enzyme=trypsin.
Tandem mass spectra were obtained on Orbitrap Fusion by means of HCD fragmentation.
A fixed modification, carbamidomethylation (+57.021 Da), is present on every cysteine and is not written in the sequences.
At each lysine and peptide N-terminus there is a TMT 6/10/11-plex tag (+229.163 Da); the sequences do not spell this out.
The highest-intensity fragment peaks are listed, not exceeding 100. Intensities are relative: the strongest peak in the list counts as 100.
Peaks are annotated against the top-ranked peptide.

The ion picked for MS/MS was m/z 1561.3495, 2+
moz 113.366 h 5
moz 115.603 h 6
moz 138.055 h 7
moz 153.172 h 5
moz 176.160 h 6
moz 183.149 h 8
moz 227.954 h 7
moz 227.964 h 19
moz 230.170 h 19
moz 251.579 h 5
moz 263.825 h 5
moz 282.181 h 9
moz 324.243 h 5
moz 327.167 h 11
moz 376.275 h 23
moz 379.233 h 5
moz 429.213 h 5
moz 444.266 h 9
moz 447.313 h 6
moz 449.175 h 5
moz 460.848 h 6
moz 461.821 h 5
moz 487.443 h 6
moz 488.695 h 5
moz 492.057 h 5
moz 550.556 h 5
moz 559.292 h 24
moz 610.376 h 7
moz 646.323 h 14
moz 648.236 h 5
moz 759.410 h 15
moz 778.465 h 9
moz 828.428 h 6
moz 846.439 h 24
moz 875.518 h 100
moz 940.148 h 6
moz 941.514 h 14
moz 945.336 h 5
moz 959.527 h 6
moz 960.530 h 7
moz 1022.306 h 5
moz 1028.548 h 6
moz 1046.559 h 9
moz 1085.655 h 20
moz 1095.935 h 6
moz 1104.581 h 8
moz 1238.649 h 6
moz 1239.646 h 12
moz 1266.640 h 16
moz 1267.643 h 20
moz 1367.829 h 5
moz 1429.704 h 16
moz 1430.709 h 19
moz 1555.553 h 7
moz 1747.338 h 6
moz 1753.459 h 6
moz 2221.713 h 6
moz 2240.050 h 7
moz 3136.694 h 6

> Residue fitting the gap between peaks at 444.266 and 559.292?
A difference of 115.026 is observed; it matches aspartate (D), residue mass 115.027.

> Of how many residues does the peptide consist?
25 amino acid residues.

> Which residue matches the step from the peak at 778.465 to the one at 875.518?
The gap comes to 97.053. The residue that fits is proline (P), residue mass 97.053.

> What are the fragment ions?
376.275 (y1) | 447.313 (y2) | 610.376 (y3) | 778.465 (y5) | 875.518 (y6) | 1085.655 (y8) | 444.266 (b2) | 559.292 (b3) | 646.323 (b4) | 759.410 (b5) | 846.439 (b6) | 959.527 (b7) | 1046.559 (b8) | 1266.640 (b10) | 1429.704 (b11) | 828.428 (b6-18) | 941.514 (b7-18) | 1028.548 (b8-18) | 1238.649 (a10) | 282.181 (int(PLA)) | 327.167 (int(PTQ)) | 379.233 (int(PLAP)) | 429.213 (int(PPAY)) | 230.170 (intact tag) | 960.530 (b7 13C) | 1267.643 (b10 13C) | 1430.709 (b11 13C)

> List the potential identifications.
VDDSLSISGYYPTQPLAPLPPAYAK
Probability correct: 0.99
Competing matches: nothing close

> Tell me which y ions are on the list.
y1, y2, y3, y5, y6 and y8.

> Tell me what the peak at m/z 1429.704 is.
The signal at m/z 1429.704 corresponds to b11, namely the first 11 residues (VDDSLSISGYY), charge 1+.